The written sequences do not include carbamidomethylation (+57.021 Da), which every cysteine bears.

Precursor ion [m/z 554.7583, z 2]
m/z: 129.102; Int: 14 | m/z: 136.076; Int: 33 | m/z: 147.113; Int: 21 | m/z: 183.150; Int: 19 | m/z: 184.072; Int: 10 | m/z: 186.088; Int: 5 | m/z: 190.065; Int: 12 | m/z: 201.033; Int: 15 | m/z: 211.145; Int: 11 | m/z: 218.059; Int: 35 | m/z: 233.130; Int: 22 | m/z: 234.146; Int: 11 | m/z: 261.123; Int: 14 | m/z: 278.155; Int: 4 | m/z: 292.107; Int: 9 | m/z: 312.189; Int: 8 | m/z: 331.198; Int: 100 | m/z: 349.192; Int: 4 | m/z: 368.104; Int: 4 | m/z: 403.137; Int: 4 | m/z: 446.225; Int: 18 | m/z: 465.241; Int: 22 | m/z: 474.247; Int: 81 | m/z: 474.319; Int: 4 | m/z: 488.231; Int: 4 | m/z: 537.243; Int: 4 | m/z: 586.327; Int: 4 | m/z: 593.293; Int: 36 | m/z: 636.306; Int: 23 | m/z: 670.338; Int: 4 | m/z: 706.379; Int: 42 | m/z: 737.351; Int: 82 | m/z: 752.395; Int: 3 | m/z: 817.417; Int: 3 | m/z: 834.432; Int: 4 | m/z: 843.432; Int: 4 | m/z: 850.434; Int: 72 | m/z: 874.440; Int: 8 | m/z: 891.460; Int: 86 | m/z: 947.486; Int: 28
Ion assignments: 331.198 is y3; 891.460 is y8; 706.379 is y6; 593.293 is y5; 218.059 is b2; 147.113 is y1; 446.225 is y4; 129.102 is y1-H2O; 190.065 is a2; 234.146 is y2; 874.440 is y8-NH3; 186.088 is int. GQ; 834.432 is y7; 403.137 is b4; 817.417 is y7-NH3
Candidate peptides: {"GCGQLFDPSK": "near certain, 99%"}
Theoretical neutral mass: 1107.5019 Da | Error: +0.1 ppm | Taxon: Trichoplusia ni | Precursor neutral mass: 1107.502 Da

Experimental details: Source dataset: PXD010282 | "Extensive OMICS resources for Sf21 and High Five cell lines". Organisms in this study: Spodoptera frugiperda and Trichoplusia ni. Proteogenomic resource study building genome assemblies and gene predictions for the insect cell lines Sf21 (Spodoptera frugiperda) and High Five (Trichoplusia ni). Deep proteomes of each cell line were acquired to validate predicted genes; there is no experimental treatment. Sample details: strain: High Five; material: cells; extract: tryptic peptides, high pH reversed-phase prefractionated; method: MaxQuant Andromeda peak list, HCD FTMS. Protease: trypsin. The peak lists were processed by MaxQuant, which moves fragments of known charge to their 1+ m/z.